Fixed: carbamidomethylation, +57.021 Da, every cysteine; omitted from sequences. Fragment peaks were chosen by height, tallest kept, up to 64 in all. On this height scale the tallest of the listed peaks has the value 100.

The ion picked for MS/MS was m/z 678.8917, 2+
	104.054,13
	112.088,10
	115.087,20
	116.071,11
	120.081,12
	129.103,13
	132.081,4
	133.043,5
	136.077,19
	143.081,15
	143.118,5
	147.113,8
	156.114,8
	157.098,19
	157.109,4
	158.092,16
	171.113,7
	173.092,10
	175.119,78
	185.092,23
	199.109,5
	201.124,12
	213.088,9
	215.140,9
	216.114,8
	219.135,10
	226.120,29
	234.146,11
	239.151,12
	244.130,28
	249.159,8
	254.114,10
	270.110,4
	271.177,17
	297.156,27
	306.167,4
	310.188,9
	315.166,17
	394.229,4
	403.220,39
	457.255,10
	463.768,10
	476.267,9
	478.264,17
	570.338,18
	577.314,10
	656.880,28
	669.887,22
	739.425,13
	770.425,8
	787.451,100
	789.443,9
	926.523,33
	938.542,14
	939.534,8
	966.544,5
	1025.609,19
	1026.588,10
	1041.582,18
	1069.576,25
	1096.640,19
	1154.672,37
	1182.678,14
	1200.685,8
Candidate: AATAVRPITGMLR (near certain)
Theoretical neutral mass: 1355.7707 Da; Error: -1.4 ppm; Matched intensity: 62%; Cleavages seen: 9 of 12; Taxon: Neurospora crassa; Precursor neutral mass: 1355.769 Da
Annotation: 104.054 (imm. M), 112.088 (imm. R-NH3), 115.087 (a2+), 143.081 (b2+), 143.118 (internal AV-CO), 157.109 (y1-H2O+), 158.092 (y1-NH3+), 171.113 (internal AV), 173.092 (internal AT), 175.119 (y1+), 215.140 (internal IT), 226.120 (b3-H2O+), 244.130 (b3+), 271.177 (y2-NH3+), 297.156 (b4-H2O+), 315.166 (b4+), 394.229 (y7++), 463.768 (y8-NH3++), 476.267 (y4+), 570.338 (b6+), 577.314 (y5+), 669.887 (precursor-H2O++), 770.425 (y7-NH3+), 787.451 (y7+), 926.523 (y8-NH3+), 938.542 (b10+), 1041.582 (a11+), 1069.576 (b11+), 1096.640 (y10-NH3+), 1154.672 (a12+), 1182.678 (b12+)

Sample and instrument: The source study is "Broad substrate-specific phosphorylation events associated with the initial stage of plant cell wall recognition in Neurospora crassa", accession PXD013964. The material is from Neurospora crassa. Conditions of this sample: strain: FGSC 2489; genotype: wild type; medium: Vogel's salts, pre-grown on 2% sucrose; treatment: cellobiose; dose: 0.5%; time: 2 minute. Digestion was done with trypsin. Which instrument? Q Exactive.